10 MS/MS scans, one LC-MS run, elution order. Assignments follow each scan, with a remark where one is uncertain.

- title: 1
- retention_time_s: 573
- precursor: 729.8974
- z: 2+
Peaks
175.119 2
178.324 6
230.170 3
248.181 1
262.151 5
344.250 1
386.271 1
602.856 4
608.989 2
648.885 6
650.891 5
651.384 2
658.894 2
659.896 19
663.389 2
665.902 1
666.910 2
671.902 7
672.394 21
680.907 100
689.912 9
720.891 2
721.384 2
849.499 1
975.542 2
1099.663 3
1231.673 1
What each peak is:
- 175.119: y1
- 230.170: tag ion
- 262.151: y2
- 386.271: b1
- 680.907: prec-98^2+
- 720.891: prec-18^2+
- 721.384: prec-17^2+
- 849.499: y5
- 975.542: y7-98
- 1099.663: b6-98
Likeliest peptide: (+229.16)-RGS(+79.97)K(+229.16)TESR
Probability: 0.70
Competing matches: another sequence or form (0.30)

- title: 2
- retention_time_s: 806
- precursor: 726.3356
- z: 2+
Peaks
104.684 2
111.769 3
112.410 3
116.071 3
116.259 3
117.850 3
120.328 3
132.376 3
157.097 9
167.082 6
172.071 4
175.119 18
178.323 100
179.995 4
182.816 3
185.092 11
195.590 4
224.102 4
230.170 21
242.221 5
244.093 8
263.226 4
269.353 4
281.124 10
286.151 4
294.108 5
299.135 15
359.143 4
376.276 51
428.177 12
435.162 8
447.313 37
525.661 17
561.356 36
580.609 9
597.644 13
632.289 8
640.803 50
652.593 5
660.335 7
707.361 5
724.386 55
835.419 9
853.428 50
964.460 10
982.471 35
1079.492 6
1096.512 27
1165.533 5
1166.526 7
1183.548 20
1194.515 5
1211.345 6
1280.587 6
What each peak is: none made
Likeliest peptide: unknown

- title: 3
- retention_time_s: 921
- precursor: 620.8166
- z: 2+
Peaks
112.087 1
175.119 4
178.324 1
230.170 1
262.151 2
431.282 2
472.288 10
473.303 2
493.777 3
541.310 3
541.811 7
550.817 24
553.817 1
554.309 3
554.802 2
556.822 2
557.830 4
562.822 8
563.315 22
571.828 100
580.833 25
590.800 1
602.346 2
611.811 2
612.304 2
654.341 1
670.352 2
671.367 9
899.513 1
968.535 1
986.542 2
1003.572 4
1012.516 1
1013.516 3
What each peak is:
- 112.087: R-17 immonium
- 175.119: y1
- 230.170: tag ion
- 262.151: y2
- 472.288: y4
- 473.303: b2
- 541.310: y5-98
- 571.828: prec-98^2+
- 602.346: b3
- 611.811: prec-18^2+
- 612.304: prec-17^2+
- 670.352: y6-98
- 671.367: b4-98
- 968.535: b7-98
Likeliest peptide: (+229.16)-SRES(+79.97)PLSR
Probability: 0.85
Competing matches: another sequence or form (0.15)
Bond coverage: 5 of 7; Protein: Striated muscle-specific serine/threonine-protein kinase (Speg, Q62407); Protein positions: 2344-2351; Organism: Mus musculus; Order not fixed by the main ion series: S1-R2, P5-L6

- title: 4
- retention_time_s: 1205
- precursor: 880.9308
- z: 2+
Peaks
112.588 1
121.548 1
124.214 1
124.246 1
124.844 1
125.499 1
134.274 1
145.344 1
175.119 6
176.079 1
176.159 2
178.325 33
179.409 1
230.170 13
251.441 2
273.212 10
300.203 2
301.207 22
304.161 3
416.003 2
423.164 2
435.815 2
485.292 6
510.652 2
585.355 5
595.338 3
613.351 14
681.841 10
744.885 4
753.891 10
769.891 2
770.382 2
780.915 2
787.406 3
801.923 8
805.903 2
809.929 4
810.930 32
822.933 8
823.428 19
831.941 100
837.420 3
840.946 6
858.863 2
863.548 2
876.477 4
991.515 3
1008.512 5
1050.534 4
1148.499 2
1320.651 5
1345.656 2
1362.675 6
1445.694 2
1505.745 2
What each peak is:
- 175.119: y1
- 230.170: tag ion
- 273.212: a1
- 301.207: b1
- 304.161: y2
- 485.292: b3
- 585.355: a4
- 595.338: b4-18
- 613.351: b4
- 681.841: y12-98^2+
- 744.885: b12-98^2+
- 770.382: y6-17
- 787.406: y6
- 831.941: prec-98^2+
- 876.477: b7-98
- 1050.534: y9-98
- 1148.499: y9
- 1362.675: y12-98
Likeliest peptide: (+229.16)-APSQPPS(+79.97)PTREER
Probability: 0.90
Bond coverage: 6 of 12; Protein: Gem-associated protein 5 (Gemin5, E9PUU4); Protein positions: 1408-1420; Organism: Mus musculus; Order not fixed by the main ion series: P2-S3, P5-S7, P8-E11

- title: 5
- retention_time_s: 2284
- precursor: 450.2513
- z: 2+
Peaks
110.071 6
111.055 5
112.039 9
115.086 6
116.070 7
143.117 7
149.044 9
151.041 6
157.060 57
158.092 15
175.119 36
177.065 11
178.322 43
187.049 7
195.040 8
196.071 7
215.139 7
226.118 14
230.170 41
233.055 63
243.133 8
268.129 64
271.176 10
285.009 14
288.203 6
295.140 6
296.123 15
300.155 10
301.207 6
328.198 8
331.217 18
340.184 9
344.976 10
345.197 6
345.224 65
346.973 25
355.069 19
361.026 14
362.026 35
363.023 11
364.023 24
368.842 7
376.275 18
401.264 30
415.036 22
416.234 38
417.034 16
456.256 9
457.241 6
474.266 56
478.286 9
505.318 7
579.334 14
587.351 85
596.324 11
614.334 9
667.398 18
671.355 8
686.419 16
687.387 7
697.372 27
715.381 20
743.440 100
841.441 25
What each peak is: none made
Likeliest peptide: none found

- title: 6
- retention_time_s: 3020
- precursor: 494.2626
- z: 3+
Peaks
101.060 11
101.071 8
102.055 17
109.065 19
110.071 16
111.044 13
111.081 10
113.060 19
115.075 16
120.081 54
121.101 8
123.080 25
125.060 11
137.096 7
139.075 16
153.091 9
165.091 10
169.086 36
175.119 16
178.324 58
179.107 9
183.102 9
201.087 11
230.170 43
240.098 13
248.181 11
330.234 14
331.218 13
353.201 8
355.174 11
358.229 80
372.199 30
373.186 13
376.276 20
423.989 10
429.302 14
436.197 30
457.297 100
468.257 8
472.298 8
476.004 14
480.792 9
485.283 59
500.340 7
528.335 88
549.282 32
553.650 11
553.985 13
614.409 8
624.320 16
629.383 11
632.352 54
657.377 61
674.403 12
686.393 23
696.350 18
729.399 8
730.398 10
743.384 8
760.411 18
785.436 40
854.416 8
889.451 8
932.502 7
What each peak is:
- 101.071: Q immonium
- 102.055: E immonium
- 120.081: F immonium
- 175.119: y1
- 201.087: AE internal
- 230.170: tag ion
- 330.234: a1
- 358.229: b1
- 372.199: y3-64
- 429.302: a2
- 436.197: y3
- 457.297: b2
- 485.283: y4-64
- 500.340: a3
- 528.335: b3
- 549.282: y4
- 629.383: a4
- 632.352: y5-64
- 657.377: b4
- 696.350: y5
- 760.411: y6-64
- 785.436: b5
- 889.451: y7-64
- 932.502: b6
Likeliest peptide: (+229.16)-QVAEQFLNM(+15.99)R
Probability: 0.90
Bond coverage: 8 of 9; Protein: Cytochrome b-c1 complex subunit 2, mitochondrial (Uqcrc2, Q9DB77); Protein positions: 232-241; Organism: Mus musculus; Order not fixed by the main ion series: N8-M9

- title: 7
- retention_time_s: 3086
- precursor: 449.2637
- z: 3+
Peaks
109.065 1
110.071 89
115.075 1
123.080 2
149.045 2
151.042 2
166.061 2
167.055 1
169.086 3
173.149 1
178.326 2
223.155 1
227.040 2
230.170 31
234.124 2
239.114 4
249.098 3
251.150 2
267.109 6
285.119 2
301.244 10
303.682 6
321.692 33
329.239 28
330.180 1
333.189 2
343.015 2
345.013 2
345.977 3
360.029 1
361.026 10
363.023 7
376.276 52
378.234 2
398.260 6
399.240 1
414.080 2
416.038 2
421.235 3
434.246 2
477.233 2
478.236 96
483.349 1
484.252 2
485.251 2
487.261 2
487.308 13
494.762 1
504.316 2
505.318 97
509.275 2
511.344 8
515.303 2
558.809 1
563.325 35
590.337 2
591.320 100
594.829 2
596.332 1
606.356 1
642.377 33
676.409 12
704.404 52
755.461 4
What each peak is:
- 110.071: H immonium
- 223.155: LH-28 internal
- 230.170: tag ion
- 239.114: HE-28 internal
- 249.098: HE-18 internal
- 251.150: LH internal
- 267.109: HE internal
- 301.244: a1
- 321.692: y3^2+
- 329.239: b1
- 376.276: y1
- 378.234: y4^2+
- 421.235: b5^2+
- 478.236: b2
- 487.308: y2-18
- 505.318: y2
- 509.275: y6^2+
- 563.325: a3
- 591.320: b3
- 642.377: y3
- 676.409: a4
- 704.404: b4
- 755.461: y4
Likeliest peptide: (+229.16)-VC(+45.99)LLHEK(+229.16)
Probability: 0.90
Bond coverage: 6 of 6; Protein: Albumin (Alb, P07724); Protein positions: 484-490; Organism: Mus musculus; Order not fixed by the main ion series: none

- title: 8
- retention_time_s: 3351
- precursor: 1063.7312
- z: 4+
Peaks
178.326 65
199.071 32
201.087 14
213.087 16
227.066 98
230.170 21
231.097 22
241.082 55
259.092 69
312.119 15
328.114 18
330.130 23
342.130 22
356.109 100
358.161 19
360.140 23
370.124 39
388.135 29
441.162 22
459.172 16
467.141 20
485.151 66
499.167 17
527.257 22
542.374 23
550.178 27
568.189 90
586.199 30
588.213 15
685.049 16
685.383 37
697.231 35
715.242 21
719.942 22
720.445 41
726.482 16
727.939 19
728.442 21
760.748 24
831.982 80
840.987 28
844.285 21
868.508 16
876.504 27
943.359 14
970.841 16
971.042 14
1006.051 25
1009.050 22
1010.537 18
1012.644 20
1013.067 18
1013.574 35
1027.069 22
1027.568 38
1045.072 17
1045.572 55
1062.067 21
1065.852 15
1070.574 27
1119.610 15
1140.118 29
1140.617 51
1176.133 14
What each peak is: none made
Likeliest peptide: unknown

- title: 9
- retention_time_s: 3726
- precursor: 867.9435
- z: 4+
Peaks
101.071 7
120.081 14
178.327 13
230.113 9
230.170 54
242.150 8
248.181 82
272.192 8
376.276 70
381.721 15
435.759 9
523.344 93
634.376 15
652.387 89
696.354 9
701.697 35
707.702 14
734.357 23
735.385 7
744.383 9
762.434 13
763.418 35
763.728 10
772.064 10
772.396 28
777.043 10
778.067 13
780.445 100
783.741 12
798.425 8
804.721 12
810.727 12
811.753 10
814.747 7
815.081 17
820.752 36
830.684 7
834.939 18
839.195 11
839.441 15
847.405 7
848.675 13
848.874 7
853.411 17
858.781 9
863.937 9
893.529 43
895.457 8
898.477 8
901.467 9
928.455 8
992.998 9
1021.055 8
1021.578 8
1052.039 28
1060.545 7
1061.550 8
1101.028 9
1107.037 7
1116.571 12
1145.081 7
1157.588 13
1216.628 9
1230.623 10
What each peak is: none made
Likeliest peptide: none found

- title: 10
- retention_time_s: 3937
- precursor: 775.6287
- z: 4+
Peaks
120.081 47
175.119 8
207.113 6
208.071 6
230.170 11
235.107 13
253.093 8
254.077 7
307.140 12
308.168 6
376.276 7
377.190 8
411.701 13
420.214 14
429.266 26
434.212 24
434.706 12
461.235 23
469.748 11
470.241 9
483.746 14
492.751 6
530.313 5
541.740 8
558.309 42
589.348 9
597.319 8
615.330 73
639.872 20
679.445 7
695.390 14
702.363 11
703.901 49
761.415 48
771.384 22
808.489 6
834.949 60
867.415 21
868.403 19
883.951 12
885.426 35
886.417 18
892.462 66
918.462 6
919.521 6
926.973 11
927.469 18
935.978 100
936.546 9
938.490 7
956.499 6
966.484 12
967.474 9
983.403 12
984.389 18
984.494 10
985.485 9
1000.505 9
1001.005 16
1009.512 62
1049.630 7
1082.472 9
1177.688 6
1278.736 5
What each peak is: none made
Likeliest peptide: no peptide assigned

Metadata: organism=Mus musculus. Recorded for this sample: strain: C57BL/6J; material: quadriceps muscle; extract: TiO2 phosphopeptide enrichment (acetyl-lysine flow-through); sex: male; mixed groups: young, aged, aged + Corylin, pooled reference. The proteins underwent trypsin digestion. The instrument was Orbitrap Fusion Lumos.